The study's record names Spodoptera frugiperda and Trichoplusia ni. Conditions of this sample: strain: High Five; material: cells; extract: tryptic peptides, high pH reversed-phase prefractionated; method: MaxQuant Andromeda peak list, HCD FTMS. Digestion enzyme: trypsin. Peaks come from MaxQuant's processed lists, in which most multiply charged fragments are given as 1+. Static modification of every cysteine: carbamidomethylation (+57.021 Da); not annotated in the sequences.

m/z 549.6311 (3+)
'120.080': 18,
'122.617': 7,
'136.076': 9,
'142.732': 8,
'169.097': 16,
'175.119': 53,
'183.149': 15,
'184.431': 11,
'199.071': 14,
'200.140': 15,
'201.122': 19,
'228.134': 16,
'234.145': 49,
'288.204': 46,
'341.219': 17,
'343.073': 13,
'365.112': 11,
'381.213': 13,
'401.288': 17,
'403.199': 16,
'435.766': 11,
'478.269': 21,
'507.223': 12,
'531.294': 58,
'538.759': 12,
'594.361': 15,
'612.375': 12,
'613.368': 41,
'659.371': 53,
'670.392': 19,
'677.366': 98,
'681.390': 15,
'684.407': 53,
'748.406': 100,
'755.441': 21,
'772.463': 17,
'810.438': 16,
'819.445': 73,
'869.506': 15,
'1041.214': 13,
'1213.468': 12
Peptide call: QVLLSASEAAEM(+15.99)ILR, very high, 99%
Modified residues: oxidation on M12
Calculated monoisotopic mass: 1645.8709 Da
Intensity explained: 64%
Cleavages seen: 9 of 14
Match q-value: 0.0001
Measured neutral mass: 1645.871 Da
Residues the ladder does not order: Q1-V2, L4-A6, S7-E8, E11-M12
Assigned peaks: 175.119 y1, 200.140 a2, 201.122 internal LS, 228.134 b2, 288.204 y2, 341.219 b3, 401.288 y3, 531.294 y4-NH3, 594.361 b6-H2O, 612.375 b6, 613.368 y5-CH4SO, 677.366 y5, 681.390 b7-H2O, 684.407 y6-CH4SO, 748.406 y6, 755.441 y7-CH4SO, 810.438 b8-H2O, 819.445 y7